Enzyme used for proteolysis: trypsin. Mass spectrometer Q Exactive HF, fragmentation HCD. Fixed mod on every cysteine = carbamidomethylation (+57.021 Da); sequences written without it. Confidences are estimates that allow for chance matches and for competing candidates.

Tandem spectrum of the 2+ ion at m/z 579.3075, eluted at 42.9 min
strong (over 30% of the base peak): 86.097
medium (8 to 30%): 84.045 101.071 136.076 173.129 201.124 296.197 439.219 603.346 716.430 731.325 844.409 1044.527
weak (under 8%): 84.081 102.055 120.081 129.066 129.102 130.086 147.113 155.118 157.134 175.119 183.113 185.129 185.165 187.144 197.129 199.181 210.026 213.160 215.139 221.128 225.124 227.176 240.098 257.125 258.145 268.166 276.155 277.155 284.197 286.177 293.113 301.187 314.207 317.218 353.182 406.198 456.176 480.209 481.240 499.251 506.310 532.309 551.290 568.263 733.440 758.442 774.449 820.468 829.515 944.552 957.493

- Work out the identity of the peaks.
  84.045 E-H2O immonium
84.081 K-NH3 immonium
86.097 L/I immonium
102.055 E immonium
129.102 y(1)-H2O
130.086 y(1)-NH3
136.076 Y immonium
147.113 y(1)
173.129 a(2)
183.113 b(2)-H2O
199.181 int(IL-CO)
201.124 b(2)
227.176 int(IL)
258.145 y(2)-H2O
276.155 y(2)
277.155 int(LY)
293.113 int(YE)
296.197 b(3)-H2O
314.207 b(3)
406.198 int(LYE)
439.219 y(3)
456.176 int(YEY)
568.263 y(4)
731.325 y(5)
844.409 y(6)
957.493 y(7)
1044.527 y(8)

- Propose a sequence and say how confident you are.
  LSILYEYEK
Probability: 99%
Probably co-isolated: EIQQYNQILASQGLK, 3+, precursor 578.31. Ions: y(3) 317.218, b(4) 499.251, y(5) 532.309, y(6) 603.346, y(7) 716.430, y(8) 829.515